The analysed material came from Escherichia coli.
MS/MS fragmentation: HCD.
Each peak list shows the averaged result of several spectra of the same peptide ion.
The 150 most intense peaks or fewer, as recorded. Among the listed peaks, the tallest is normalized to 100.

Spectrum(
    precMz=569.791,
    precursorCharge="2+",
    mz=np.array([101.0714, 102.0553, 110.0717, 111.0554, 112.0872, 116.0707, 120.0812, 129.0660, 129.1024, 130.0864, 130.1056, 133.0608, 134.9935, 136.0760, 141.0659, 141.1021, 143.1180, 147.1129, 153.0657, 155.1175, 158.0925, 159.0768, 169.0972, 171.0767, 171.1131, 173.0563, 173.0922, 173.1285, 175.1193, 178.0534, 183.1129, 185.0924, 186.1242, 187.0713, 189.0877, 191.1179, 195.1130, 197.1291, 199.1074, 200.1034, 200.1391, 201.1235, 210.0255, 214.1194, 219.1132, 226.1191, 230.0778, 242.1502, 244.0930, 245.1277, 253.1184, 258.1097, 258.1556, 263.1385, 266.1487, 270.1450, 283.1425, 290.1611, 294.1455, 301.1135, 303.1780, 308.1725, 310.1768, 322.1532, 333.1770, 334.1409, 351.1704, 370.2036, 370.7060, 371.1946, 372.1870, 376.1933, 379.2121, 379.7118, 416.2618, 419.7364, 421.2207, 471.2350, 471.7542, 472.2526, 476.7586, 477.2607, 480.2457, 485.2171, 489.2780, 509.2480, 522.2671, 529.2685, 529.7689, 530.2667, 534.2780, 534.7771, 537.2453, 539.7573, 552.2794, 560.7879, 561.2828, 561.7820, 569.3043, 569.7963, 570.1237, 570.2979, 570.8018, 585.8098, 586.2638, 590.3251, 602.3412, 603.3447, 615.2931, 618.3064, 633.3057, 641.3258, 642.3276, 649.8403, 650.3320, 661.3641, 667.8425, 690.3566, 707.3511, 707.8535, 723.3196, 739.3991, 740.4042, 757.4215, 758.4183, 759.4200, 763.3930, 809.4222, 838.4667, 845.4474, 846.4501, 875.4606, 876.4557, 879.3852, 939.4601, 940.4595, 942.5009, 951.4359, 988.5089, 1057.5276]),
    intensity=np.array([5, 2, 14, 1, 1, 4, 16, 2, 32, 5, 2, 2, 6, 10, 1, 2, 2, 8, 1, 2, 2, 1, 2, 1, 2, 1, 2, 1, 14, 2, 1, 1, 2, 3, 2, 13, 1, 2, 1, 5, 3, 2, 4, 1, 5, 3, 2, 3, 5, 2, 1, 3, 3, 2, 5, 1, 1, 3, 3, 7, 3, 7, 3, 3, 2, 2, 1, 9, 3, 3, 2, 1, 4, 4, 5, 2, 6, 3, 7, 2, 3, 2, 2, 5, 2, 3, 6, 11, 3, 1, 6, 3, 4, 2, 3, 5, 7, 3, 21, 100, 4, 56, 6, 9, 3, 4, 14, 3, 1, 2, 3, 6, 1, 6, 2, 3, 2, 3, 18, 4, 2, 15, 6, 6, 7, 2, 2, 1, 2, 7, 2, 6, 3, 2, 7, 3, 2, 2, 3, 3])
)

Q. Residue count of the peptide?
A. A total of 9 residues.

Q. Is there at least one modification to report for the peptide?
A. No modifications to list.

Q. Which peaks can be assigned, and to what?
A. 569.7963 (precursor++), 570.2979 (precursor++ 13C), 739.3991 (y5), 602.3412 (y4), 175.1193 (y1), 110.0717 (Imm-H), 370.2036 (y5++), 561.2828 (precursor-NH3++), 301.1135 (b3), 570.8018 (precursor++ 13C2), 740.4042 (y5 13C), 534.2780 (y8++), 101.0714 (Imm-Q), 416.2618 (y3), 560.7879 (precursor-H2O++), 537.2453 (b5), 370.7060 (y5++ 13C), 603.3447 (y4 13C), 476.7586 (y7++), 303.1780 (y2), 509.2480 (a5), 561.7820 (precursor-NH3++ 13C), 187.0713 (b2), 534.7771 (y8++ 13C), 477.2607 (y7++ 13C), 723.3196 (b6), 838.4667 (y6), 158.0925 (y1-NH3), 419.7364 (y6++), 159.0768 (a2), 112.0872 (Imm-R-NH3)

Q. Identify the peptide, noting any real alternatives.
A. ADNVHWIQR (99%)